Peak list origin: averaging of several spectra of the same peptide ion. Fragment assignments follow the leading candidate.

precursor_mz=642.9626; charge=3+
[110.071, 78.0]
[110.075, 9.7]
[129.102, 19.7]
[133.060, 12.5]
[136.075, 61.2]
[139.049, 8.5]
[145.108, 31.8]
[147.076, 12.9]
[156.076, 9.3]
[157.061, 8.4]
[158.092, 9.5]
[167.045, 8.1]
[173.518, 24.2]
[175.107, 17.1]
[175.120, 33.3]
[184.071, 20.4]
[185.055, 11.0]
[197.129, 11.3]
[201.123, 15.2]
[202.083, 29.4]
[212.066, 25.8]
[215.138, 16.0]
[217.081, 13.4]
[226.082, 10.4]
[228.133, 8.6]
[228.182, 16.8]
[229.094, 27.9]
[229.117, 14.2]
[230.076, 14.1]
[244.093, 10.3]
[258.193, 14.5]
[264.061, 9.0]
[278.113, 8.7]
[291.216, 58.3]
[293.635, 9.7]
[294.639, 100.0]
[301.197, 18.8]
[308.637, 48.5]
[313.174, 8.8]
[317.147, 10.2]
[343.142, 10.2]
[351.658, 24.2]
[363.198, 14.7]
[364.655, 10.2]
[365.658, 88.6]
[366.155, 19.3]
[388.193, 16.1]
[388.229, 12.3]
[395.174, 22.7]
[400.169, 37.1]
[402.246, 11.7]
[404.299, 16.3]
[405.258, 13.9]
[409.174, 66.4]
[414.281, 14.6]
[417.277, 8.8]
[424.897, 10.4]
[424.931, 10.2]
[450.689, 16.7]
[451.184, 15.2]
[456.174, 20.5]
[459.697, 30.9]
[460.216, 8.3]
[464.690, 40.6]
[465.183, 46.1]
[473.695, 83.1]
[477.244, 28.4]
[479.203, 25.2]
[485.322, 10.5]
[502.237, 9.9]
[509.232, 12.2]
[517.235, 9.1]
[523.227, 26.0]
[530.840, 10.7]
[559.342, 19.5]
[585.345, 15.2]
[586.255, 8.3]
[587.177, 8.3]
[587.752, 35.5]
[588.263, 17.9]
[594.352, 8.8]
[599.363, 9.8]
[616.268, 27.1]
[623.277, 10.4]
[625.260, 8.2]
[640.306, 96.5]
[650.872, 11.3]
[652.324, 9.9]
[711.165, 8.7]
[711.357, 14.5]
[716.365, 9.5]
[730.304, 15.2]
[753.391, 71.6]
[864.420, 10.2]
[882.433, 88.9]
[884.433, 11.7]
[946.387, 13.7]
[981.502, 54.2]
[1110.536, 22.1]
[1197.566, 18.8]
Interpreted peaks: y(1) = 175.12 | y(3) = 363.20 | y(4) = 477.24 | y(5) = 640.31 | y(6) = 753.39 | y(7) = 882.43 | y(8) = 981.50 | y(9) = 1110.54 | y(10) = 1197.57 | b(3) = 479.20 | b(4) = 616.27 | b(4)^2 = 308.64 | b(5) = 730.30 | b(5)^2 = 365.66 | b(6)^2 = 409.17 | b(7) = 946.39 | b(7)^2 = 473.70 | b(8)^2 = 523.23 | b(9)^2 = 587.75 | y(1)-NH3 = 158.09 | y(4)-NH3 = 460.22 | y(5)-NH3 = 623.28 | y(7)-H2O = 864.42 | b(6)-H2O^2 = 400.17 | b(7)-H2O^2 = 464.69 | b(7)-NH3^2 = 465.18 | a(4) = 588.26 | internal-NS-H2O = 184.07 | internal-EV-CO = 201.12 | internal-NS = 202.08 | internal-SE = 217.08 | internal-EV = 229.12 | internal-YN = 278.11 | imm. H = 110.07 | imm. Y = 136.08 | cleaved tag = 145.11 | b(5)^2 iso1 = 366.16
Sequence: [iTRAQ4plex]-SSC[Carbamidomethyl]HNSEVEIYNSTR
Match confidence: 99%
Could also be: none close
Calculated monoisotopic mass: 1925.8659 Da
Bonds covered: 11 of 14

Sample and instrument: Sampled organism(s): Plasmodium falciparum. Fragmentation type: HCD.